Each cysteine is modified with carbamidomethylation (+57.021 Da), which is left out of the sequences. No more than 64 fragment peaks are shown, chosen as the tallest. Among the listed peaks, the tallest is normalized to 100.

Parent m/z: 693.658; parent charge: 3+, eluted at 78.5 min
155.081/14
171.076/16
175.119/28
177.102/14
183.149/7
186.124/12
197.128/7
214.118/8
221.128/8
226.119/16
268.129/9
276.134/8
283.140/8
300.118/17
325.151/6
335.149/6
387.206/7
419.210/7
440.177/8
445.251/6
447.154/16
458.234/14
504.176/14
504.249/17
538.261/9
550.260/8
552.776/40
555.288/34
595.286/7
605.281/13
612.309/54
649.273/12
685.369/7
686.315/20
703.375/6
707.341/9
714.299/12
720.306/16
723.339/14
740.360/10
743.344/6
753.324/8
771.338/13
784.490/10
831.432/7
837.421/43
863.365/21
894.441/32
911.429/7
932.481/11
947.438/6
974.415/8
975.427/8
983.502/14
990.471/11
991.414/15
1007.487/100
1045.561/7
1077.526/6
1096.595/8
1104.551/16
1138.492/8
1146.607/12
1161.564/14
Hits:
  GFP(+15.99)GEM(+15.99)GPIGPP(+15.99)GPQGPPGER: possible, 40%
  GFP(+15.99)GEMGP(+15.99)IGPP(+15.99)GPQGPPGER: unlikely, 25%
Neutral mass: 2077.952 Da
Labelled peaks, taking the likeliest candidate:
155.081/14 <internal-GP>
171.076/16 <internal-P(+15.99)G>
175.119/28 <y1>
177.102/14 <a2>
183.149/7 <unknown>
186.124/12 <unknown>
197.128/7 <unknown>
214.118/8 <unknown>
221.128/8 <unknown>
226.119/16 <internal-PQ>
268.129/9 <internal-GPP(+15.99)>
276.134/8 <unknown>
283.140/8 <internal-GPQ>
300.118/17 <internal-P(+15.99)GE>
325.151/6 <internal-GPP(+15.99)G>
335.149/6 <unknown>
387.206/7 <unknown>
419.210/7 <y8 2+>
440.177/8 <unknown>
445.251/6 <unknown>
447.154/16 <internal-P(+15.99)GEM(+15.99)>
458.234/14 <y4>
504.176/14 <internal-P(+15.99)GEM(+15.99)G>
504.249/17 <y10 2+>
538.261/9 <y5-NH3>
550.260/8 <internal-PP(+15.99)GPQG>
552.776/40 <y11 2+>
555.288/34 <y5>
595.286/7 <y6-NH3>
605.281/13 <unknown>
612.309/54 <y6>
649.273/12 <unknown>
685.369/7 <unknown>
686.315/20 <unknown>
703.375/6 <unknown>
707.341/9 <unknown>
714.299/12 <unknown>
720.306/16 <unknown>
723.339/14 <y7-NH3>
740.360/10 <y7>
743.344/6 <unknown>
753.324/8 <unknown>
771.338/13 <unknown>
784.490/10 <unknown>
831.432/7 <unknown>
837.421/43 <y8>
863.365/21 <unknown>
894.441/32 <y9>
911.429/7 <b10-CH4SO>
932.481/11 <unknown>
947.438/6 <unknown>
974.415/8 <unknown>
975.427/8 <b10>
983.502/14 <unknown>
990.471/11 <y10-NH3>
991.414/15 <unknown>
1007.487/100 <y10>
1045.561/7 <unknown>
1077.526/6 <unknown>
1096.595/8 <unknown>
1104.551/16 <y11>
1138.492/8 <unknown>
1146.607/12 <unknown>
1161.564/14 <y12>

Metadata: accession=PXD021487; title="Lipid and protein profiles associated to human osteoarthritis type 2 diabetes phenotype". The sample originates from Homo sapiens. Sample details: material: cartilage tissue; clinical group: osteoarthritis; extract: tryptic peptide digest. Proteins were subjected to digestion with trypsin. MS2 spectra: HCD, acquired on Q Exactive.